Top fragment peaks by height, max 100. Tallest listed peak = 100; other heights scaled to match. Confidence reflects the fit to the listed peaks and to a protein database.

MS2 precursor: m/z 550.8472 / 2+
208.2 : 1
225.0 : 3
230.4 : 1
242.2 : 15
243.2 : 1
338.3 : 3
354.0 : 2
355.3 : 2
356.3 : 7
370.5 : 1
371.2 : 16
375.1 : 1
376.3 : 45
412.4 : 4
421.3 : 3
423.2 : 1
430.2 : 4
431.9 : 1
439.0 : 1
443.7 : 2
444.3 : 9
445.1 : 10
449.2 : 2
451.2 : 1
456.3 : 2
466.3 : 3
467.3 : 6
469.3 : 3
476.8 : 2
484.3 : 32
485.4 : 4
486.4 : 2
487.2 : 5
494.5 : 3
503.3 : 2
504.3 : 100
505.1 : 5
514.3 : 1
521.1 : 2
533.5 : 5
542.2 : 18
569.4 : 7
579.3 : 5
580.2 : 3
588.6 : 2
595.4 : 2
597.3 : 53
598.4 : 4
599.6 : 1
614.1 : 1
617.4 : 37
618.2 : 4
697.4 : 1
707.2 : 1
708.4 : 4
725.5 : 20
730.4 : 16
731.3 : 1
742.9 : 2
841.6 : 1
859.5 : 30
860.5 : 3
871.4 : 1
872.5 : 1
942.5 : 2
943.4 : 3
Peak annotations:
y1	376.3
y2	504.3
y3	617.4
y4	730.4
y5	859.5
y6 2+	494.5
b2	242.2
b3	371.2
b4	484.3
b5	597.3
b6	725.5
y2-NH3	487.2
b2-NH3	225.0
b4-H2O	466.3
b4-NH3	467.3
b5-H2O	579.3
b6-NH3	708.4
a5	569.4
precursor-H2O 2+	542.2
b4 13C	485.4
b5 13C	598.4
y3 13C	618.2
y4 13C	731.3
y5 13C	860.5
Assignment: LQELIQK[+229.1629]
ID confidence: high
Stretches of unproven order: none

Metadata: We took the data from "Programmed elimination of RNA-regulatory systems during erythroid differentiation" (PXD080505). The study's record names Homo sapiens and Mus musculus. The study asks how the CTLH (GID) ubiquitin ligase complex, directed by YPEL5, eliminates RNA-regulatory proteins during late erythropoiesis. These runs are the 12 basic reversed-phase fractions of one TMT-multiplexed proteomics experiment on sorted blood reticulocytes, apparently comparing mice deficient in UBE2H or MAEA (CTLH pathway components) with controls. The sample: material: sorted blood reticulocytes; method: TMT multiplexed, SPS-MS3 with FAIMS; fraction: BPRP fraction 03. Digestion enzyme: trypsin. Fragmentation method: CID. Fragments were measured at unit resolution, so match them within 0.5 m/z.